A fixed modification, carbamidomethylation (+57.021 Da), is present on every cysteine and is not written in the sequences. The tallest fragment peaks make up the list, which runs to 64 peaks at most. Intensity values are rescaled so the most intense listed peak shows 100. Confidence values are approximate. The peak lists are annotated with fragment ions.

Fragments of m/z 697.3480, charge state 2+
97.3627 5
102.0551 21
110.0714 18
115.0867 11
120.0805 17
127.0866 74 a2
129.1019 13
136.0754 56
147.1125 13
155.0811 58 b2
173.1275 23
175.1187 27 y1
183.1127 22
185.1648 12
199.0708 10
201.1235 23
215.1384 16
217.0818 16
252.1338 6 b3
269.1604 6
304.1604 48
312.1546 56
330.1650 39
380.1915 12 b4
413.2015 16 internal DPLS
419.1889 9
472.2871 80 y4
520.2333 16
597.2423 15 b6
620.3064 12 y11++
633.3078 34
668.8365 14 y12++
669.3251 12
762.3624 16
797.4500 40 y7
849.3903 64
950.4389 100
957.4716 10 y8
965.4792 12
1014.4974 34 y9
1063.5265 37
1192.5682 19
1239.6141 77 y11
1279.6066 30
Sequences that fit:
* GPPQGCPLDPLSR (high, 99%)
Modified residues: only the fixed ones | Molecular formula: C59H96N18O19S | Monoisotopic mass: 1392.6820 Da | Backbone bonds with an ion: 8 of 12 | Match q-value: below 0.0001 | Protein: Uncharacterized protein KIAA1671 (KIAA1671, Q9BY89) | Organism: Homo sapiens | Order not shown by the fragments: P7-D9, P10-S12
Probable second peptide in the scan: ISELTSELTDER [z=2] - b2 201.12, y2 304.16, b3 330.17, y3 419.19, y4 520.23, y6 762.36, y7 849.39, y8 950.44, y9 1063.53, y10 1192.57, y11 1279.61

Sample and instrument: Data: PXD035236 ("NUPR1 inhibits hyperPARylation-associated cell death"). The sample material stems from Homo sapiens. The sample: strain: MiaPaCa-2; material: cell lysate immunoprecipitate; genotype: Flag-NUPR1 overexpression; treatment: glucose starvation; time: 24 h; extract: anti-Flag immunoprecipitation. Digestion: trypsin. Mass spectrometer: Q Exactive Plus. Fragmentation method: HCD.